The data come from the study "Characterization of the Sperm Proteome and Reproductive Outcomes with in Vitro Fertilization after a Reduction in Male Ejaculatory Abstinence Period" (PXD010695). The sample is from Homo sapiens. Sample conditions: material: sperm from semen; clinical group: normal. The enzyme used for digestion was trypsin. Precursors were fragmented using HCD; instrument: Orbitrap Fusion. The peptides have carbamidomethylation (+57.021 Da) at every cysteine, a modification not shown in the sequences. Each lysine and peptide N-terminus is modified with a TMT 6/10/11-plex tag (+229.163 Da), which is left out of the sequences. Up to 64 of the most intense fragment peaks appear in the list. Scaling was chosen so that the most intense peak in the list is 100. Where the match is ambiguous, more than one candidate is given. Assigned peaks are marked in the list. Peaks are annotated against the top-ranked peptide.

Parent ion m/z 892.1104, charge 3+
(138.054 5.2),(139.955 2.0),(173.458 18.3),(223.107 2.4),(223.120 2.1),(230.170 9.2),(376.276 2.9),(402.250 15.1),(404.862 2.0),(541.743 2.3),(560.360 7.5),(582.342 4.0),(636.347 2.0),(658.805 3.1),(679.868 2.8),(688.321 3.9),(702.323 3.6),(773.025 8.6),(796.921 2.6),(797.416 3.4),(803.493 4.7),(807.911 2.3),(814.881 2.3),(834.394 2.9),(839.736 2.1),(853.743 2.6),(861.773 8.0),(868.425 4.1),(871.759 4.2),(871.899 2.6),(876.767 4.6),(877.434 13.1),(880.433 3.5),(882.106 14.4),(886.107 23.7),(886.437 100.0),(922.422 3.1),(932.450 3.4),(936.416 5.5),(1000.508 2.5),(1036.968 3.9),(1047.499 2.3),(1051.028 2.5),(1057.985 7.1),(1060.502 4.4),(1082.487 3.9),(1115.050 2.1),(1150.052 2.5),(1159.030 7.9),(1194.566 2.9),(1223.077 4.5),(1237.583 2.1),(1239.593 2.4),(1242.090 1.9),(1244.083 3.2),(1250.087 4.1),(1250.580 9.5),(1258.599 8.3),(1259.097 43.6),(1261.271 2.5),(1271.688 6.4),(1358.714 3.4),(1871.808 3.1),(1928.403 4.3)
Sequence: no reliable match
Measured neutral mass: 2673.309 Da